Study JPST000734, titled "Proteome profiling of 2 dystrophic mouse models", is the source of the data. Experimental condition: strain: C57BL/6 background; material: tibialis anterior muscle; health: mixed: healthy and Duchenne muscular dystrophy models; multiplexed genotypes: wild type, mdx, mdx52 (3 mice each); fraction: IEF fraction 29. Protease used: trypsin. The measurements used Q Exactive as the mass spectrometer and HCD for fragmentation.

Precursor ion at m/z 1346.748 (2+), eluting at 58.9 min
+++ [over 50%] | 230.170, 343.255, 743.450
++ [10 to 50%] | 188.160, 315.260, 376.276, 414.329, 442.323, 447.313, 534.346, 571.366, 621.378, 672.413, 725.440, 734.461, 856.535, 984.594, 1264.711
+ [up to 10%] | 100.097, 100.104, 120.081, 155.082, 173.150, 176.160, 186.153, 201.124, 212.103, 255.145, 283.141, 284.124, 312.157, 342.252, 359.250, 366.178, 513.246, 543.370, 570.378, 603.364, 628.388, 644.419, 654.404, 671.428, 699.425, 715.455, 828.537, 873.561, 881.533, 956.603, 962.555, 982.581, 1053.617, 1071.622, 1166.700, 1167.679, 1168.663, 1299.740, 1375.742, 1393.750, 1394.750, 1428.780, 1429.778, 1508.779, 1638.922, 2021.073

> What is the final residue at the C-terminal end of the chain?
Lysine, K.

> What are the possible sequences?
[+229.1629]-LVETAIQSLDEPGGATFLSSAK[+229.1629], probability 99%

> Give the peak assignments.
F immonium = 120.081 | int. PG = 155.082 | int. SL = 201.124 | int. PGG = 212.103 | intact tag = 230.170 | int. PGGA = 283.141 | int. EPG = 284.124 | a1 = 315.260 | b1 = 343.255 | y1-17 = 359.250 | y1 = 376.276 | a2 = 414.329 | b2 = 442.323 | y2 = 447.313 | y3 = 534.346 | a3 = 543.370 | b3 = 571.366 | y4-18 = 603.364 | y4 = 621.378 | a4 = 644.419 | b4-18 = 654.404 | b4 = 672.413 | a5 = 715.455 | b5-18 = 725.440 | y5 = 734.461 | b5 = 743.450 | a6 = 828.537 | b6 = 856.535 | y6 = 881.533 | a7 = 956.603 | y7 = 982.581 | b7 = 984.594 | y8 = 1053.617 | b8 = 1071.622 | b9-18 = 1166.700 | y11 = 1264.711 | b10 = 1299.740 | y12-18 = 1375.742 | y12 = 1393.750 | y12+i = 1394.750 | b11 = 1428.780 | b11+i = 1429.778 | y13 = 1508.779 | y18 = 2021.073

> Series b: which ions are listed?
b1, b2, b3, b4, b5, b6, b7, b8, b10 and b11.